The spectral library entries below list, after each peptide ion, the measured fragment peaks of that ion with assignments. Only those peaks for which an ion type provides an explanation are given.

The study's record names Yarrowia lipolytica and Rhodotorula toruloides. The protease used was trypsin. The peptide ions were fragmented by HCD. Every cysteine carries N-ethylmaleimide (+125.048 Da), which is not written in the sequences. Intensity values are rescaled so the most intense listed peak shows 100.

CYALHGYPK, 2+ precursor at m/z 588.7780
110.07	35	Imm-H
129.10	25	y1-H2O
130.09	13	y1-NH3
136.07	23	Imm-Y
147.11	31	y1
226.15	25	y2-H2O
244.16	100	y2
358.15	17	HGY internal
364.13	28	a2
392.13	30	b2
407.23	14	y3
463.16	57	b3
464.25	59	y4
579.77	13	p-H2O²⁺
601.31	54	y5
685.32	16	a5
713.31	25	b5
714.39	29	y6
770.33	35	b6
785.43	30	y7
905.40	25	a7
933.39	63	b7
Conf.: near certain